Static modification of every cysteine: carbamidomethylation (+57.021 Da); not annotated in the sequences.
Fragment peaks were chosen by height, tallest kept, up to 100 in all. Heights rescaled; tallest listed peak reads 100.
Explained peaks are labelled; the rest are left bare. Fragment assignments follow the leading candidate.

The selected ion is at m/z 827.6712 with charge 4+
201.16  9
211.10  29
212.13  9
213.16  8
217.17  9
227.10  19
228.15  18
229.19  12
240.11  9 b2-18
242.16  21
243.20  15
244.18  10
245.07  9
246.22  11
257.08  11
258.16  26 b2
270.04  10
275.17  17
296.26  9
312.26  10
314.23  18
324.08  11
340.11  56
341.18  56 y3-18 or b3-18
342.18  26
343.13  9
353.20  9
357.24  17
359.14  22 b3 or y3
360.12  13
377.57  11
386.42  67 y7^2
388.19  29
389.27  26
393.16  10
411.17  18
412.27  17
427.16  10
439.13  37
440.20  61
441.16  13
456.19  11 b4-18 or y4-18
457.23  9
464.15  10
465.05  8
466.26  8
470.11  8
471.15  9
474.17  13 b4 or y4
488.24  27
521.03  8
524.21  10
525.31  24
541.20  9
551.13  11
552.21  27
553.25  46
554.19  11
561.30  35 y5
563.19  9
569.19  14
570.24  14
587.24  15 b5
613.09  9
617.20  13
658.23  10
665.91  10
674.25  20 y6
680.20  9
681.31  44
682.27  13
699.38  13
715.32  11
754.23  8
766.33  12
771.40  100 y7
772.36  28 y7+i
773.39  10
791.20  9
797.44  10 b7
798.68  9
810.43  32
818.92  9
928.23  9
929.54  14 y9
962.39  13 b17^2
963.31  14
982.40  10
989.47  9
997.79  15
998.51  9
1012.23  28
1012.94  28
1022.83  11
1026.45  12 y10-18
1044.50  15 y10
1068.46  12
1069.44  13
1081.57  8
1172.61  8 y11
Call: KETDLPIMLNVSMHEQGVLQDGTPLSDALR 0.99
Modified residues: none
Theoretical neutral mass: 3306.6588 Da
Precursor error: -0.9 ppm
Explained intensity: 27%
From protein: Bifunctional homocysteine S-methyltransferase/5,10-methylenetetrahydrofolate reductase (yitJ, O06745)
Species: Bacillus subtilis

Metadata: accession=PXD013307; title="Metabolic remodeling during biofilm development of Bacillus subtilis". This sample is of Bacillus subtilis subsp. subtilis NCIB 3610 = ATCC 6051 = DSM 10 origin. Conditions of this sample: strain: NCIB 3610; material: pellicle biofilm cells; time: 28 h. The proteins had been digested by trypsin. Precursors were fragmented using HCD. Fragment m/z values are accurate only to about 0.5.